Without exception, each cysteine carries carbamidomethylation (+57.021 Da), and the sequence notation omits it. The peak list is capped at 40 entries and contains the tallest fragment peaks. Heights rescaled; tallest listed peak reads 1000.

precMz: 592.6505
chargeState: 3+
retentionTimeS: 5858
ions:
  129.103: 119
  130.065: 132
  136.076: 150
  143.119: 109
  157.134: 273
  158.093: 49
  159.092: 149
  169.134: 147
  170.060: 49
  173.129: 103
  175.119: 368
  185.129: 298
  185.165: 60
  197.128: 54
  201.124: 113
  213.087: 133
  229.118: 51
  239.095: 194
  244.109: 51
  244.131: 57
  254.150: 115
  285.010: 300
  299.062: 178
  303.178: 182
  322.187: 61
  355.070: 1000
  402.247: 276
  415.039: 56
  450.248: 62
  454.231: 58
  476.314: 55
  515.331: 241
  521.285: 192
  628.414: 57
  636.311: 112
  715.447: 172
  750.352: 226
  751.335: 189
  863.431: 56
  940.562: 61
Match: ALLTAALDGSLNDAQFR 99%
PTMs: none; Formula: C77H126N22O26; Precursor error: +4.7 ppm; Share of listed intensity explained: 28%; Bonds covered: 8 of 16; Species: Paracoccus denitrificans; Stretches of unproven order: A1-L2, L3-S10
Ions assigned: 175.12 (y1+), 185.13 (b2+), 157.13 (a2+), 750.35 (y6+), 521.29 (y4+), 636.31 (y5+), 450.25 (y3+), 322.19 (y2+), 244.13 (internal TAA), 863.43 (y7+), 158.09 (y1-NH3+)

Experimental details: Sample origin: Paracoccus denitrificans PD1222. Conditions of this sample: strain: PD1222; material: cells; time: mid-exponential phase; extract: SDS lysate, tryptic peptides (SP3). Proteolytic enzyme: trypsin. The mass spectrometer was Q Exactive.